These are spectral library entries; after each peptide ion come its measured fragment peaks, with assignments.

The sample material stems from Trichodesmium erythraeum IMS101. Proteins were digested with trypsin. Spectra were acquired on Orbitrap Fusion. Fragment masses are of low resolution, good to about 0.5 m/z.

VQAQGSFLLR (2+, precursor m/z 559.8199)
129.03 (rel. 7);
130.14 (rel. 5);
130.98 (rel. 5);
136.04 (rel. 9);
175.07 (rel. 13) [y1];
183.09 (rel. 5);
185.03 (rel. 6);
194.00 (rel. 6);
200.07 (rel. 29) [a2];
201.10 (rel. 6);
210.99 (rel. 8) [b2-NH3];
211.93 (rel. 7);
213.05 (rel. 7);
218.10 (rel. 7);
227.07 (rel. 6);
228.00 (rel. 29) [b2];
229.10 (rel. 4);
229.98 (rel. 37);
231.04 (rel. 6);
288.11 (rel. 5) [y2];
298.09 (rel. 6);
299.08 (rel. 7) [b3];
331.17 (rel. 7);
332.12 (rel. 14);
341.05 (rel. 6);
343.05 (rel. 8);
384.17 (rel. 7) [y3-NH3];
401.17 (rel. 5) [y3];
411.15 (rel. 10) [y7++];
427.10 (rel. 5) [b4];
432.12 (rel. 10);
446.17 (rel. 5) [y8++];
474.13 (rel. 5);
488.24 (rel. 6);
498.13 (rel. 6);
501.20 (rel. 12) [y9-H2O++];
501.64 (rel. 5);
516.20 (rel. 8);
518.22 (rel. 5);
524.41 (rel. 5);
545.16 (rel. 7);
548.20 (rel. 5) [y4];
588.21 (rel. 5);
616.26 (rel. 8);
662.23 (rel. 19);
663.25 (rel. 11);
669.31 (rel. 5);
674.34 (rel. 8) [y6-H2O];
692.35 (rel. 29) [y6];
693.38 (rel. 10) [y6 M+1];
775.32 (rel. 13);
776.30 (rel. 10);
789.35 (rel. 7);
803.34 (rel. 7);
820.39 (rel. 27) [y7];
821.38 (rel. 10) [y7 M+1];
856.41 (rel. 6);
873.44 (rel. 5) [y8-H2O];
874.41 (rel. 8) [y8-NH3];
888.36 (rel. 6);
890.40 (rel. 29);
891.39 (rel. 100) [y8];
892.42 (rel. 34) [y8 M+1];
893.43 (rel. 8)
How sure: 0.99

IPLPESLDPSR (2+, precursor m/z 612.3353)
128.95 (rel. 6);
130.10 (rel. 7);
135.98 (rel. 12);
147.03 (rel. 5);
158.97 (rel. 5);
175.08 (rel. 8) [y1];
183.14 (rel. 30) [a2];
185.04 (rel. 5);
199.09 (rel. 7);
200.04 (rel. 5);
211.09 (rel. 35) [b2];
212.13 (rel. 5);
223.10 (rel. 8);
227.10 (rel. 13);
229.08 (rel. 5);
242.07 (rel. 5);
251.10 (rel. 6);
255.13 (rel. 7);
272.04 (rel. 9);
284.99 (rel. 7);
314.02 (rel. 9);
322.13 (rel. 6);
324.18 (rel. 6) [b3];
341.18 (rel. 7) [y3-H2O];
350.06 (rel. 6);
354.96 (rel. 14);
355.99 (rel. 12);
357.07 (rel. 9);
359.15 (rel. 71) [y3];
360.14 (rel. 8) [y3 M+1];
387.18 (rel. 5);
391.05 (rel. 5);
432.19 (rel. 5);
441.64 (rel. 8) [y8-H2O++];
450.62 (rel. 41) [y8++];
451.19 (rel. 14);
451.62 (rel. 6);
455.10 (rel. 4);
457.10 (rel. 5) [y4-NH3];
463.15 (rel. 6);
474.04 (rel. 5) [y4];
483.12 (rel. 5);
542.05 (rel. 16);
543.20 (rel. 6);
547.29 (rel. 5);
596.12 (rel. 5);
610.29 (rel. 5);
660.28 (rel. 5);
674.26 (rel. 26) [y6];
675.23 (rel. 8) [y6 M+1];
773.34 (rel. 9);
774.27 (rel. 7);
803.32 (rel. 16) [y7];
804.38 (rel. 8) [y7 M+1];
848.40 (rel. 6);
872.41 (rel. 7);
874.35 (rel. 5);
900.36 (rel. 100) [y8];
901.33 (rel. 45) [y8 M+1];
902.34 (rel. 4);
1013.43 (rel. 19) [y9];
1014.42 (rel. 8) [y9 M+1];
1110.51 (rel. 10) [y10];
1111.50 (rel. 4) [y10 M+1]
How sure: 0.99

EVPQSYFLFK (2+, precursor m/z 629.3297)
128.91 (rel. 60) [y1-H2O];
130.10 (rel. 28);
136.04 (rel. 33) [Y immonium];
136.96 (rel. 24);
143.10 (rel. 38);
147.06 (rel. 28) [y1];
157.01 (rel. 27);
173.08 (rel. 22);
175.04 (rel. 38);
183.04 (rel. 42);
187.10 (rel. 33);
196.93 (rel. 31);
199.04 (rel. 38);
199.99 (rel. 22);
201.07 (rel. 100) [a2];
216.09 (rel. 22);
226.00 (rel. 57);
227.19 (rel. 25);
244.04 (rel. 31);
256.01 (rel. 22);
294.09 (rel. 25) [y2];
369.07 (rel. 31);
398.08 (rel. 21);
399.14 (rel. 21);
400.08 (rel. 27);
410.90 (rel. 31);
412.07 (rel. 29);
418.14 (rel. 24);
419.17 (rel. 30);
441.07 (rel. 23);
446.03 (rel. 30);
447.91 (rel. 36);
452.13 (rel. 21);
458.25 (rel. 32);
507.10 (rel. 33);
508.14 (rel. 21);
509.16 (rel. 21);
514.28 (rel. 21);
515.14 (rel. 32) [y8++];
520.20 (rel. 26);
527.98 (rel. 24);
530.27 (rel. 34);
543.23 (rel. 25);
546.08 (rel. 23);
552.20 (rel. 37);
553.12 (rel. 23);
554.12 (rel. 38) [y4];
575.09 (rel. 21);
641.32 (rel. 21);
701.31 (rel. 23);
709.48 (rel. 48);
714.39 (rel. 23);
717.28 (rel. 22) [y5];
735.18 (rel. 25);
748.28 (rel. 32);
757.26 (rel. 22);
788.38 (rel. 22);
789.35 (rel. 82);
804.27 (rel. 40) [y6];
805.36 (rel. 44);
838.31 (rel. 22);
852.29 (rel. 21);
932.27 (rel. 32) [y7];
1029.42 (rel. 32) [y8]
How sure: 0.99

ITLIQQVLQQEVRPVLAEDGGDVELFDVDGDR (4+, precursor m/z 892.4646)
175.05 (rel. 12) [y1];
187.02 (rel. 10) [a2];
197.11 (rel. 11) [b2-H2O];
215.10 (rel. 17) [b2];
230.01 (rel. 10);
263.06 (rel. 10);
310.07 (rel. 28) [b3-H2O];
311.11 (rel. 14);
328.16 (rel. 15) [b3];
329.94 (rel. 10);
347.08 (rel. 64) [y3];
348.09 (rel. 11);
438.11 (rel. 10);
456.20 (rel. 12);
462.09 (rel. 29) [y4];
521.17 (rel. 9);
545.07 (rel. 10);
561.15 (rel. 46) [y5];
562.18 (rel. 23) [y5 M+1];
569.23 (rel. 12) [b5];
648.35 (rel. 9);
660.19 (rel. 11);
676.18 (rel. 51) [y6];
677.21 (rel. 21) [y6 M+1];
697.31 (rel. 14) [b6];
698.32 (rel. 10);
767.01 (rel. 8);
775.32 (rel. 10) [b13++];
778.23 (rel. 18);
796.44 (rel. 30) [b7];
797.37 (rel. 12) [b7 M+1];
800.29 (rel. 13);
812.45 (rel. 9);
823.26 (rel. 100) [y7];
823.78 (rel. 9);
824.29 (rel. 54);
825.25 (rel. 16);
855.29 (rel. 10) [y16++];
867.29 (rel. 10);
874.32 (rel. 13);
883.51 (rel. 9);
936.29 (rel. 43) [y8];
937.37 (rel. 25) [y8 M+1];
938.19 (rel. 10);
939.36 (rel. 10);
1010.39 (rel. 17);
1011.45 (rel. 10);
1043.38 (rel. 9);
1047.40 (rel. 17) [y9-H2O];
1048.31 (rel. 12) [y9-H2O M+1];
1065.32 (rel. 45) [y9];
1066.30 (rel. 35) [y9 M+1];
1067.45 (rel. 17);
1109.41 (rel. 11);
1110.44 (rel. 9);
1164.44 (rel. 10) [y10];
1165.46 (rel. 15) [b10];
1166.39 (rel. 10) [b10 M+1];
1238.47 (rel. 10);
1239.48 (rel. 14);
1366.54 (rel. 9);
1494.56 (rel. 8);
1549.80 (rel. 11) [b13];
1551.75 (rel. 9)
How sure: 0.99

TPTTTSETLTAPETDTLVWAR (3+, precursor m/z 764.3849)
130.13 (rel. 15);
159.04 (rel. 35) [W immonium];
175.07 (rel. 14) [y1];
199.08 (rel. 28) [b2];
213.08 (rel. 17);
227.00 (rel. 23);
230.10 (rel. 17);
261.10 (rel. 15);
358.05 (rel. 16);
375.11 (rel. 17);
399.03 (rel. 15);
410.10 (rel. 16);
432.19 (rel. 26) [y3];
443.14 (rel. 16);
470.12 (rel. 15);
499.19 (rel. 19);
508.23 (rel. 21) [b10-H2O++];
514.17 (rel. 17) [y4-NH3];
531.22 (rel. 21) [y4];
567.16 (rel. 15);
585.20 (rel. 29) [y10-H2O++];
587.20 (rel. 14);
591.16 (rel. 56);
592.20 (rel. 21);
594.22 (rel. 28) [y10++];
599.23 (rel. 19);
616.09 (rel. 19);
617.10 (rel. 16);
659.84 (rel. 16);
668.58 (rel. 30);
670.47 (rel. 37);
673.26 (rel. 15);
690.24 (rel. 61) [a7];
700.18 (rel. 27) [b7-H2O];
701.18 (rel. 15) [b7-H2O M+1];
718.22 (rel. 18) [b7];
745.32 (rel. 31) [y6];
746.34 (rel. 28);
768.04 (rel. 15);
774.28 (rel. 15) [b15++];
775.31 (rel. 17);
785.22 (rel. 14);
789.36 (rel. 18);
801.34 (rel. 23) [b8-H2O];
802.27 (rel. 37);
803.20 (rel. 18);
819.26 (rel. 33) [b8];
860.38 (rel. 21) [y7];
896.22 (rel. 15);
903.36 (rel. 41);
914.39 (rel. 16) [b9-H2O];
916.38 (rel. 26);
961.38 (rel. 46) [y8];
962.34 (rel. 43);
975.38 (rel. 21);
1014.33 (rel. 21);
1015.34 (rel. 26);
1072.33 (rel. 15);
1090.40 (rel. 29) [y9];
1091.40 (rel. 28);
1169.53 (rel. 15) [y10-H2O];
1187.50 (rel. 100) [y10];
1188.53 (rel. 51) [y10 M+1];
1258.43 (rel. 18) [y11]
How sure: 0.99